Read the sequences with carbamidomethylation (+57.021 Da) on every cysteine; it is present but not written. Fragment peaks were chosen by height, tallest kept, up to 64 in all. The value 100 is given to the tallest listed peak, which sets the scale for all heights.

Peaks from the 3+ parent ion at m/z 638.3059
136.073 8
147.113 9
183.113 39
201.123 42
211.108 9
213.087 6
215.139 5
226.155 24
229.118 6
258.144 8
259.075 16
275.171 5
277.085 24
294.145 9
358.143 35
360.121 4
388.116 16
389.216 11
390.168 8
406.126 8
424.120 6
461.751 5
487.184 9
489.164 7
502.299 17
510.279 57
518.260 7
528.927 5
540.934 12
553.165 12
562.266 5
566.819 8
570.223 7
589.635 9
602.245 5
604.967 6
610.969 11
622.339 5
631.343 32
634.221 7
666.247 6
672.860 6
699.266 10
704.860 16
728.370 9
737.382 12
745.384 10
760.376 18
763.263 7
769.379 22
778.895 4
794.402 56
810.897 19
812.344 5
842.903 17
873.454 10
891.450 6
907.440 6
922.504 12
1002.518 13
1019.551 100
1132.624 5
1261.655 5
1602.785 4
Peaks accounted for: y1+ = 147.113, y2+ = 275.171, y3+ = 389.216, y4+ = 502.299, y5+ = 631.343, y6+ = 794.402, y7+ = 922.504, y7++ = 461.751, y8+ = 1019.551, y8++ = 510.279, y9+ = 1132.624, y9++ = 566.819, y11++ = 704.860, y12++ = 769.379, y13++ = 842.903, y13+++ = 562.266, b2+ = 229.118, y2-NH3+ = 258.144, y8-NH3+ = 1002.518, y10-H2O++ = 622.339, y11-CH4SO++ = 672.860, y12-CH4SO++ = 737.382, y12-H2O++ = 760.376, y13-CH4SO++ = 810.897, b2-H2O+ = 211.108, b3-H2O+ = 358.143, b4-H2O+ = 487.184, b5-H2O+ = 634.221, b6-H2O+ = 763.263, a2+ = 201.123, int. PK = 226.155, int. M[+15.9949]E-H2O = 259.075, int. M[+15.9949]E = 277.085, int. EM[+15.9949]E-H2O = 388.116, int. M[+15.9949]EI = 390.168, int. EM[+15.9949]E = 406.126, int. M[+15.9949]EM[+15.9949] = 424.120, int. PKYE = 518.260, int. M[+15.9949]EM[+15.9949]E = 553.165, int. PKYELN = 745.384, imm(Y) = 136.073
Best hit: EVM[+15.9949]EM[+15.9949]EIPKYELNQK
Confidence: almost certain, 99%
Modifications: oxidation on M3 and oxidation on M5
Molecular formula: C82H133N19O29S2
Calculated monoisotopic mass: 1911.8958 Da
Precursor mass error: +0.0 ppm
Matched intensity: 79%
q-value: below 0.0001
Taxon: Sordaria macrospora
Neutral mass: 1911.896 Da

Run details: Sampled organism(s): Sordaria macrospora. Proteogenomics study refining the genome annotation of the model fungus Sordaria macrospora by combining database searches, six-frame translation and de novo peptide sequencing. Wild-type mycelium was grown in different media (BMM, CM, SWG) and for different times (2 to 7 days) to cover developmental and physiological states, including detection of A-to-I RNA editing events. Sample details: strain: R19027 (wild type); genotype: wild type; genome: PRJNA391581; material: mycelium; time: 7 days; medium: BMM liquid medium; method: trypsin digestion, pH 8. Peptides were produced with trypsin as the protease.